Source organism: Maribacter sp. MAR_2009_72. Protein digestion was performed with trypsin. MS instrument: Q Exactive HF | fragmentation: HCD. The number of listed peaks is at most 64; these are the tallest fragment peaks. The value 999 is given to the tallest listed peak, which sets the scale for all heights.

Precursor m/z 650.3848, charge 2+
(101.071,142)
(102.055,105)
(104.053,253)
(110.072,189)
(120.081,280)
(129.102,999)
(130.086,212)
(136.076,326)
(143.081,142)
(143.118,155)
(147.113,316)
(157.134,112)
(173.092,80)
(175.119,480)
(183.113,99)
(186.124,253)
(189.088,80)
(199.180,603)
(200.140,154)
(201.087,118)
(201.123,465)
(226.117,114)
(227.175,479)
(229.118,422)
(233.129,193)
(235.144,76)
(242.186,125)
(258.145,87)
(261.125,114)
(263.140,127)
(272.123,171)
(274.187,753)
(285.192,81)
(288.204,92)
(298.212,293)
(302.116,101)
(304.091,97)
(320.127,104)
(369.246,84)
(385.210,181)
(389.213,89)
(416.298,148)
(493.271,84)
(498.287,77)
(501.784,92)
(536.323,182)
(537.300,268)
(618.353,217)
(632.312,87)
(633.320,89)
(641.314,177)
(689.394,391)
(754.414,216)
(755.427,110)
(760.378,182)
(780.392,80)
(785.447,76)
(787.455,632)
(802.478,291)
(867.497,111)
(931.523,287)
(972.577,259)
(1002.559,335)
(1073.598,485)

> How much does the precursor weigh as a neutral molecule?
1298.755 Da = 2 × (m/z − 1.00728).

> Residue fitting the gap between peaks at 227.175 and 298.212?
The separation is 71.037, consistent with alanine (A) at residue mass 71.037.

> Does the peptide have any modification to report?
None to report.

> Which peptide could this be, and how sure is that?
LLAAELASDKIR
Estimated confidence: confident
Other contenders: none close

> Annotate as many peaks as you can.
imm(E) (102.055); y1 (175.119); a2 (199.180); b2 (227.175); internal AAE (272.123); y2 (288.204); b3 (298.212); b4 (369.246); internal LAAE (385.210); y3 (416.298); y9-NH3++ (493.271); b5 (498.287); y9++ (501.784); y10++ (537.300); y5 (618.353); y6 (689.394); y7-NH3 (785.447); y7 (802.478); y8 (931.523); y9 (1002.559); y10 (1073.598)

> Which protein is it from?
Bifunctional aldolase/short-chain dehydrogenase (V1I91_01265, A0ABU7INZ4, Maribacter cobaltidurans), residues 603 to 614.

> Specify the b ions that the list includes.
b2, b3, b4 and b5.

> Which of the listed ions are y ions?
y1, y2, y3, y5, y6, y7, y8, y9 and y10.